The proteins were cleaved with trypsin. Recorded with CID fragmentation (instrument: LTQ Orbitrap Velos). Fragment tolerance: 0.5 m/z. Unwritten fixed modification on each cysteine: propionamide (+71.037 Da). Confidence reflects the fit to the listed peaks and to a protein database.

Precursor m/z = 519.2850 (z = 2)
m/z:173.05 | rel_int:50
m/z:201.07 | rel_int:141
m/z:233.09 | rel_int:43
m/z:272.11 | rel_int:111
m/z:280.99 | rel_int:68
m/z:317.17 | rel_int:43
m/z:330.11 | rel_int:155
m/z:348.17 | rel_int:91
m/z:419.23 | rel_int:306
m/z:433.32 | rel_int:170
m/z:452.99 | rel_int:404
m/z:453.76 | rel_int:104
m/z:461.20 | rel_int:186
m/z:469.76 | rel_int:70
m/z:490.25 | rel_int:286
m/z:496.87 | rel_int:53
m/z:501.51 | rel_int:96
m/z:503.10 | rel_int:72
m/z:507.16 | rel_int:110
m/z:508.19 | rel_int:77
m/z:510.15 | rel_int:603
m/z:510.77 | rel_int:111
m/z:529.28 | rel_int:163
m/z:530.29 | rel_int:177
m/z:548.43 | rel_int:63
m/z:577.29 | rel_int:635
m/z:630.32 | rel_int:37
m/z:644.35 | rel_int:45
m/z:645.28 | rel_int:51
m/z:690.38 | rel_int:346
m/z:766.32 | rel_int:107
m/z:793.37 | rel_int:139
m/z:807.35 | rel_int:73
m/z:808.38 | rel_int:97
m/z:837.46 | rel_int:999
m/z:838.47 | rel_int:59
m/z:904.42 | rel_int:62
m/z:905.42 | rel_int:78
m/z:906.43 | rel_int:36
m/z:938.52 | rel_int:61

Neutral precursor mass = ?
Neutral mass = 2 × (m/z − 1.00728) = 1036.555 Da.

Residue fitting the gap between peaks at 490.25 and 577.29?
Observed 87.04, residue mass 87.03, matched to serine (S).

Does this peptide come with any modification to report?
None to report.

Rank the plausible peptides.
VTFISGNATK
ID confidence: 99%

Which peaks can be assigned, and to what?
173.05 → a2
201.07 → b2
330.11 → b3-H2O
348.17 → b3
419.23 → y8^2+
433.32 → y4 or a4
461.20 → b4
469.76 → y9^2+
490.25 → y5
510.15 → precursor-H2O^2+
530.29 → b5-H2O
548.43 → b5
577.29 → y6
690.38 → y7
837.46 → y8
838.47 → y8 M+1
938.52 → y9

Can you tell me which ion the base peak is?
The peak at m/z 837.46 is the ion y8, which here means the last 8 residues (FISGNATK), charge 1+.